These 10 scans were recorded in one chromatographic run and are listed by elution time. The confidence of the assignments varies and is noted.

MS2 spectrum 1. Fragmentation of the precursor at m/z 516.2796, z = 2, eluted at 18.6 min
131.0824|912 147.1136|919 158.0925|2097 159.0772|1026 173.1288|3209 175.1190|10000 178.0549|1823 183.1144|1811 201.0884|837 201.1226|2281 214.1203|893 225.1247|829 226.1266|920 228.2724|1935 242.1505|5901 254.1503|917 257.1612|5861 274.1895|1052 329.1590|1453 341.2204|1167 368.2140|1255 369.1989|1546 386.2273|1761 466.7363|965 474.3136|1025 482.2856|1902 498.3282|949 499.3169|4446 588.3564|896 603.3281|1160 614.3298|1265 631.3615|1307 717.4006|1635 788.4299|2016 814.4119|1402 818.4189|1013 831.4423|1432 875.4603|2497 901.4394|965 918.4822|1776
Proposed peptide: LSAEQNK(+43.01)AK - 0.80 / LSAEQNKAK(+43.01) - 0.05
What each peak is, assuming the first:
  147.1136 y1
  173.1288 a2
  183.1144 b2-H2O
  201.1226 b2
  254.1503 b3-H2O
  614.3298 y5-NH3
  631.3615 y5
  814.4119 b7
  831.4423 y7
  901.4394 y8-NH3
  918.4822 y8

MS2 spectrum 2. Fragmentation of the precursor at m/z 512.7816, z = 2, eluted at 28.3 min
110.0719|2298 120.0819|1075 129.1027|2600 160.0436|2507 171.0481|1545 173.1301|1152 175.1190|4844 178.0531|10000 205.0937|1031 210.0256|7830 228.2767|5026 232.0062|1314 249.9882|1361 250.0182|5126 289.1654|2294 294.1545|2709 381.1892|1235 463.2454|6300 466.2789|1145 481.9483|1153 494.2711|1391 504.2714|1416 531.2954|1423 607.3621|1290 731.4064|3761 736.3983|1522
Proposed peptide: VH(+57.02)SILENR - 0.75
What each peak is:
  110.0719 immonium H
  175.1190 y1
  289.1654 y2
  294.1545 b2
  381.1892 b3
  463.2454 y7++
  466.2789 a4
  494.2711 b4
  504.2714 parent-NH3++
  531.2954 y4
  607.3621 b5
  731.4064 y6
  736.3983 b6

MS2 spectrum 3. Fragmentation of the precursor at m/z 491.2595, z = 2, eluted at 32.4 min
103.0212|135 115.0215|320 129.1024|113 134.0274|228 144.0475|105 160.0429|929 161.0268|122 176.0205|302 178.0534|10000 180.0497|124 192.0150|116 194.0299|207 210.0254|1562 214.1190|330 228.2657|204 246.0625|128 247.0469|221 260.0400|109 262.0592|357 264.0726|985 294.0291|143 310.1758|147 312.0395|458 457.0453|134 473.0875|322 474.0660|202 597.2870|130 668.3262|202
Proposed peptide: VNVATGEYK picked at isotope +1 - 0.85
What each peak is:
  129.1024 y1-H2O
  214.1190 b2
  310.1758 y2
  597.2870 y5
  668.3262 y6

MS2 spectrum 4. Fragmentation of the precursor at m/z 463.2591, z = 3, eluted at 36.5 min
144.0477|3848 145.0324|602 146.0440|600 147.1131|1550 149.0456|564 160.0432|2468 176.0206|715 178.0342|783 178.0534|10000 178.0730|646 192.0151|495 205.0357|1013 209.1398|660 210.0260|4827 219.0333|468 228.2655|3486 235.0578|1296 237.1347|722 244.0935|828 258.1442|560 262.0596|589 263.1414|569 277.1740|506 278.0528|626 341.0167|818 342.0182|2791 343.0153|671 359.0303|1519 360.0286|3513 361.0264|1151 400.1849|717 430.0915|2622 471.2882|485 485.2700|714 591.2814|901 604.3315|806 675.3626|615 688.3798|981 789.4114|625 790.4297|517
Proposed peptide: LKNELNADQTIK picked at isotope +1 - 0.85
What each peak is:
  147.1131 y1
  471.2882 y4-H2O
  485.2700 b4
  604.3315 y5
  675.3626 y6
  789.4114 y7

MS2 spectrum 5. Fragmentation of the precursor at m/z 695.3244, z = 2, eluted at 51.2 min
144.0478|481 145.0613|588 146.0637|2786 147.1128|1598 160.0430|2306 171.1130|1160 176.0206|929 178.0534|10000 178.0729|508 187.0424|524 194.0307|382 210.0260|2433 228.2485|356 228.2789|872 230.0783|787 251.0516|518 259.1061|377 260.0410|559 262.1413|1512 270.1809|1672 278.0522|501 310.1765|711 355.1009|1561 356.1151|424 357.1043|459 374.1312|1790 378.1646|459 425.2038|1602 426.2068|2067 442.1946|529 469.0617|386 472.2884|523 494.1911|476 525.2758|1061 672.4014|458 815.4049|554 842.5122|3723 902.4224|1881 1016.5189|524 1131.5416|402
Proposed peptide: SGNDISYDQVYK picked at isotope +1 - 0.99
What each peak is:
  145.0613 b2
  147.1128 y1
  259.1061 b3
  310.1765 y2
  356.1151 b4-H2O
  357.1043 b4-NH3
  374.1312 b4
  815.4049 y6
  902.4224 y7

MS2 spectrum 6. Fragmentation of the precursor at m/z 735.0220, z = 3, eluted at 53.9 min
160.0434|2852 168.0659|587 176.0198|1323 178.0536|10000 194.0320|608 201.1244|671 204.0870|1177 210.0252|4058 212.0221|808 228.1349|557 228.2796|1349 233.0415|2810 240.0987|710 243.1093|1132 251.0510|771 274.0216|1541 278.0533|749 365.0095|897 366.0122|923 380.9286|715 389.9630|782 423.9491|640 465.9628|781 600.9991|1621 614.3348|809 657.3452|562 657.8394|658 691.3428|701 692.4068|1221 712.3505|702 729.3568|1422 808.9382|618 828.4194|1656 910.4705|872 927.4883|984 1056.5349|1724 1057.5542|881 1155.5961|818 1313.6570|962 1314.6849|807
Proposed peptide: GGQQYEVQGTVEVVDQD(-18.01)GGKK - 0.30 / GGQQYEVQGTVEVVD(-18.01)QDGGKK - 0.05
What each peak is, assuming the first:
  243.1093 b3
  614.3348 y6
  657.3452 y13++
  712.3505 y14-H2O++
  729.3568 y7
  828.4194 y8
  910.4705 y9-NH3
  927.4883 y9
  1056.5349 y10
  1155.5961 y11
  1313.6570 y13

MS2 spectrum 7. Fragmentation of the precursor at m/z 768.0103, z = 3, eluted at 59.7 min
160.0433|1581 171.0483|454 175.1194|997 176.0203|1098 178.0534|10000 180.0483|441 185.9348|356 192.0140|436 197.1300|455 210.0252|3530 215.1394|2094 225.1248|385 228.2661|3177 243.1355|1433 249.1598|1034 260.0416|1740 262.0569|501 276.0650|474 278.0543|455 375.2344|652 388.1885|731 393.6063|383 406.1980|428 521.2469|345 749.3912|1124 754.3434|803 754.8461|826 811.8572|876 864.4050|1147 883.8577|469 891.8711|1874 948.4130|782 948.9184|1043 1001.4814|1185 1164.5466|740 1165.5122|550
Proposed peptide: ELYLC(+57.02)DSGAQYHDGTTDVTR picked at isotope +1 - 0.99
What each peak is:
  175.1194 y1
  215.1394 a2
  225.1248 b2-H2O
  243.1355 b2
  375.2344 y3
  388.1885 b3-H2O
  406.1980 b3
  749.3912 y7
  754.3434 y14++
  754.8461 y14++ M+1
  811.8572 y15++
  864.4050 y8
  891.8711 y16++
  948.4130 y17++
  948.9184 y17++ M+1
  1001.4814 y9
  1164.5466 y10

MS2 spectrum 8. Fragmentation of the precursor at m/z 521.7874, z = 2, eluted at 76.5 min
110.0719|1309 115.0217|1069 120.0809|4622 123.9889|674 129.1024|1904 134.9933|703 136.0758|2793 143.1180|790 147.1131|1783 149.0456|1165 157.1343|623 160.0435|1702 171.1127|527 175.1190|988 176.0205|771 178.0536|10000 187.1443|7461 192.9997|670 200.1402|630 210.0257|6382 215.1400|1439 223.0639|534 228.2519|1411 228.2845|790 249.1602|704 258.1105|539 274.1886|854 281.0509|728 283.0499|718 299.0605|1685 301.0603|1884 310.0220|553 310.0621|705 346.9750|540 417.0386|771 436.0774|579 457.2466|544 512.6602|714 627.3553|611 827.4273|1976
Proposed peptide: TLAEGLFYK picked at isotope +1 - 0.55
What each peak is:
  120.0809 immonium F
  129.1024 y1-H2O
  136.0758 immonium Y
  147.1131 y1
  187.1443 a2
  215.1400 b2
  258.1105 int. AEG
  457.2466 y3
  627.3553 y5
  827.4273 y7

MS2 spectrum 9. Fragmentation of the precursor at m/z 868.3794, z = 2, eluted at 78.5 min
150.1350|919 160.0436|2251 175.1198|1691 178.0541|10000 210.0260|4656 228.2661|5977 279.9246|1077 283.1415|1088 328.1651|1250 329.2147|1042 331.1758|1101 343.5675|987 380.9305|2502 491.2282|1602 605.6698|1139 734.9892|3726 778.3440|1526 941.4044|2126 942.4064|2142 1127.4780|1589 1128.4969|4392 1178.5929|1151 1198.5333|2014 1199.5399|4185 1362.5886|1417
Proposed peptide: EPFYAWYNGNSGSSR picked at isotope +1 - 0.90
What each peak is:
  175.1198 y1
  331.1758 y3-H2O
  778.3440 y8
  941.4044 y9
  942.4064 y9 M+1
  1127.4780 y10
  1128.4969 b9
  1198.5333 y11
  1199.5399 y11 M+1

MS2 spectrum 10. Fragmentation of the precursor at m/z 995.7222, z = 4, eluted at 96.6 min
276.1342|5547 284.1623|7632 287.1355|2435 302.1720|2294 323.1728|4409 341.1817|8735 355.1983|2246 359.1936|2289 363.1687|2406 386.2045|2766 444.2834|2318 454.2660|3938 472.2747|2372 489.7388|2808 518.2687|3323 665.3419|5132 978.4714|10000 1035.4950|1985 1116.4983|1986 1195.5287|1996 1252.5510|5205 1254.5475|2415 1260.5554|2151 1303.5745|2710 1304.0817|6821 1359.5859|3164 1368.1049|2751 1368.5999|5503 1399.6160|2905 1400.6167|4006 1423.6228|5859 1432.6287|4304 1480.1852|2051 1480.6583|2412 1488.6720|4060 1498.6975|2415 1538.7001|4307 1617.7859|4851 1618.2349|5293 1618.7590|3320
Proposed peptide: AVTSLFQSAVIQESGSTTHH(+57.02)EVDVFGGC(+57.02)PTDFSFHK - 0.15 / AVTSLFQSAVIQESGSTTH(+57.02)HEVDVFGGC(+57.02)PTDFSFHK - 0.15
What each peak is, assuming the first:
  276.1342 int. FQ
  284.1623 int. TSL-H2O
  287.1355 int. QSA
  302.1720 int. TSL
  341.1817 b4-H2O
  359.1936 b4
  363.1687 int. FQS
  386.2045 int. QSAV
  444.2834 a5
  454.2660 b5-H2O
  472.2747 b5
  489.7388 y8++
  518.2687 y4
  665.3419 y5
  978.4714 y8
  1195.5287 y10
  1252.5510 y11
  1303.5745 y23++
  1304.0817 y23++ M+1
  1359.5859 y24-NH3++
  1368.1049 y24++
  1368.5999 y24++ M+1
  1399.6160 y12
  1400.6167 y12 M+1
  1423.6228 y25-NH3++
  1480.6583 y13-H2O
  1488.6720 y26++
  1498.6975 y13

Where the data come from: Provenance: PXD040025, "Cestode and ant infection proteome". Sample source (organism): Temnothorax nylanderi. Proteins were proteolysed with trypsin. Fragmentation by HCD; spectra measured on Q Exactive HF.